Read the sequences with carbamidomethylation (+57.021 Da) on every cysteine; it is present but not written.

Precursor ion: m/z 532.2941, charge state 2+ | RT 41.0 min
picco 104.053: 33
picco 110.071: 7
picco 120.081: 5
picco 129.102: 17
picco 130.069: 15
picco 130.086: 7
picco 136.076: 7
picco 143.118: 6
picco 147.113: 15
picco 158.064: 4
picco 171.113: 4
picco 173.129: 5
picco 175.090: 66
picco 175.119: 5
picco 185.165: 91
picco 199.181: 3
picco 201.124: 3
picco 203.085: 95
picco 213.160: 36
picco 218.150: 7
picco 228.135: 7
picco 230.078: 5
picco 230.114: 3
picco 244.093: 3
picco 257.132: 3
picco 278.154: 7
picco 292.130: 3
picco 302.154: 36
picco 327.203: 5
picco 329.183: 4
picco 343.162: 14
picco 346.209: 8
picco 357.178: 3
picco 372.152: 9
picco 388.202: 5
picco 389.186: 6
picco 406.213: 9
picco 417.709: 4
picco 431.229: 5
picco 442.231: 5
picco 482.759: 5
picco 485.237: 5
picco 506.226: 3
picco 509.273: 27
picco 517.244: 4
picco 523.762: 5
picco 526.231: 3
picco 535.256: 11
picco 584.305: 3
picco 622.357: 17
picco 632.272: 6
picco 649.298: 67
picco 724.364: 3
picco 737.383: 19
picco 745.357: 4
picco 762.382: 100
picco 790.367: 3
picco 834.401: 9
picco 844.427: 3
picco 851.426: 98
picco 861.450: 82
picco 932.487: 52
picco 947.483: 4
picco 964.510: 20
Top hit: VLNDIYQAK
Estimated probability: 0.99
PTMs: none
Calculated monoisotopic mass: 1062.5710 Da
Mass error: +2.5 ppm
Intensity explained: 37%
Backbone bonds with an ion: 8 of 8
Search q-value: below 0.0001
Observed mass: 1062.574 Da
Matched peaks: y1-18 at 129.102; y1-17 at 130.086; imm Y at 136.076; y1 at 147.113; a2 at 185.165; y2-17 at 201.124; b2 at 213.160; y2 at 218.150; b3 at 327.203; y3-17 at 329.183; int(LND) at 343.162; y3 at 346.209; b4 at 442.231; y8(2+) at 482.759; int(NDIY) at 506.226; y4 at 509.273; y5 at 622.357; y6 at 737.383; y7-17 at 834.401; y7 at 851.426; y8-17 at 947.483; y8 at 964.510
Likely also present: MAVLNEQMK (2+, m/z 532.27): b2 at 203.085; y2 at 278.154; b3 at 302.154; y3 at 406.213; y4 at 535.256; y5 at 649.298; y6 at 762.382; y7 at 861.450; y8 at 932.487

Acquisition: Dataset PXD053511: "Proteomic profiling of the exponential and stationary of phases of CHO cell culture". Sample: Cricetulus griseus. Experimental condition: strain: CHO-K1GS (non-antibody producing); material: cell pellet; medium: CD FortiCHO with 4 mM L-glutamine; treatment: cycloheximide before harvest; dose: 100 µg/ml for 5 min; time: 96 h (exponential phase). The peptides result from digestion with trypsin. The instrument in this experiment was Orbitrap Eclipse; ions were fragmented by HCD.